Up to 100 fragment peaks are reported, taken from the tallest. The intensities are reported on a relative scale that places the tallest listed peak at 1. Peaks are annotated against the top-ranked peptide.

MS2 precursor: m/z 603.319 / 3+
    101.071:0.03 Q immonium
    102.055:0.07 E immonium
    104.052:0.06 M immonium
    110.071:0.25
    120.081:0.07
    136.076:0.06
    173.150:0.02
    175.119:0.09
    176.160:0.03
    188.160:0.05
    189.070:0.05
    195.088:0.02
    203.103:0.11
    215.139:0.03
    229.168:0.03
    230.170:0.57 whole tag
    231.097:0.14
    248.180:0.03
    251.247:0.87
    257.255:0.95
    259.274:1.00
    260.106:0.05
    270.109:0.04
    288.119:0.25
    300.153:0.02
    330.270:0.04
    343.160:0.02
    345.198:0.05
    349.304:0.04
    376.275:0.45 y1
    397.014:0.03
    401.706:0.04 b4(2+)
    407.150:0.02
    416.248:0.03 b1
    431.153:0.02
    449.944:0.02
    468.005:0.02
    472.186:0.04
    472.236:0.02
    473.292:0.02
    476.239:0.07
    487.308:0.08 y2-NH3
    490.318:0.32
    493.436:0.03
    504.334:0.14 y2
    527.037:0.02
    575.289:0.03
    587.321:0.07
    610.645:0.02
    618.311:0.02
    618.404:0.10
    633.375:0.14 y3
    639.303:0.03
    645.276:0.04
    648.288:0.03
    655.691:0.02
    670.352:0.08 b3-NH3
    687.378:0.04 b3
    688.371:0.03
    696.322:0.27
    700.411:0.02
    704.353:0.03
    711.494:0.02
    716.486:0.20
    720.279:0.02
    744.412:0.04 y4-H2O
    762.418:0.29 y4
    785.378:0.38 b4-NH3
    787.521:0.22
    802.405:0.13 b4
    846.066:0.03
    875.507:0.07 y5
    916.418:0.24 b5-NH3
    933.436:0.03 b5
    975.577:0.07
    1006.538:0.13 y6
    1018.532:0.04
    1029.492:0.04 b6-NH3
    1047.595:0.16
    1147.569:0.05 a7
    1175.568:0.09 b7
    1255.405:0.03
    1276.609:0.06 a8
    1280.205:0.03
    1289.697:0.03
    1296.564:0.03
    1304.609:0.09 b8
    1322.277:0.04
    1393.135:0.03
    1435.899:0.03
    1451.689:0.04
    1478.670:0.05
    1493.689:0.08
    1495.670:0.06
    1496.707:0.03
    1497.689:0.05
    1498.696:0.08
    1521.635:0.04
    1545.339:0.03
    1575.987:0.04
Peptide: (+229.16)-WRDDMIEEQK(+229.16) (prob. 99%)
Modifications: a TMT 6/10/11-plex tag on the N-terminus and a TMT 6/10/11-plex tag on K10
Molecular formula: C73[13C]8H128N18[15N]2O24S
Theoretical neutral mass: 1806.9340 Da
Precursor neutral mass: 1806.935 Da

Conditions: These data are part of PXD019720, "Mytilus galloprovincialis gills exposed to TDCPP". The analysed material came from Mytilus galloprovincialis. Experimental condition: run type: fraction series; material: gills; mixed conditions: control, solvent control (acetone) and TDCPP 10 µg/L at 7 and 28 days; extract: high pH reversed-phase peptide fraction; fraction: fraction 3. Proteolysis was carried out with trypsin. Measurements were performed with LTQ Orbitrap Elite as the instrument.